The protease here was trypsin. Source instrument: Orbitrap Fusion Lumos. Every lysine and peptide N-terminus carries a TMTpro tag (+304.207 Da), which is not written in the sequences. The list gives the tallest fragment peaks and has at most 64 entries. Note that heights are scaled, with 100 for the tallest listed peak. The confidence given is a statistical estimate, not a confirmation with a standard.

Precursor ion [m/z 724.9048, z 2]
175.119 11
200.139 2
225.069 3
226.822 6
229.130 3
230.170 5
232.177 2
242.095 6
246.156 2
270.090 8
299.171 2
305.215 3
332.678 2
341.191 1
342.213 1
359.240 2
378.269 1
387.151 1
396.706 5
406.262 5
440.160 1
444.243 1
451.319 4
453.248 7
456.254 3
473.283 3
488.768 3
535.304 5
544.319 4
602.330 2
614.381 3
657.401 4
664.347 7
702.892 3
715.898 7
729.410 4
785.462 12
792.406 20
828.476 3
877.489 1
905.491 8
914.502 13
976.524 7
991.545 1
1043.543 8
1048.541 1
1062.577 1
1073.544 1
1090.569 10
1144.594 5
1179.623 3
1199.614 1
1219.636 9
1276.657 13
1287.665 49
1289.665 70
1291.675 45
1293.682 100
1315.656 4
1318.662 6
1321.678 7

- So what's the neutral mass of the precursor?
  Neutral mass: 1447.795 Da; formula: (m/z − 1.00728) × 2.

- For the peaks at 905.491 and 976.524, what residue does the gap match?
  Gap 71.033: alanine (A), residue mass 71.037.

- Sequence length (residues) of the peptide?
  Residue count: 10.

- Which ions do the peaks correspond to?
  175.12  y1+ +R
246.16  y2+ +A
359.24  y3+ +I
473.28  y4+ +N
544.32  y5+ +A
657.40  y6+ +L
785.46  y7+ +Q
914.50  y8+ +E
1043.54  y9+ +E
406.26  b1+ +T
535.30  b2+ +E
664.35  b3+ +E
792.41  b4+ +Q
905.49  b5+ +L
976.52  b6+ +A
1090.57  b7+ +N
229.13  y2-NH3+
342.21  y3-NH3+
456.25  y4-NH3+
1073.54  b7-NH3+
378.27  a1+
877.49  a5+
1062.58  a7+
715.90  parent-H2O++
299.17  int. LAN
387.15  int. EEQ
305.22  whole tag

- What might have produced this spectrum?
  TEEQLANIAR
Assignment confidence: secure, 99%

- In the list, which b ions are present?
  b1, b2, b3, b4, b5, b6 and b7.

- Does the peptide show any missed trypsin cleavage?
  None were missed.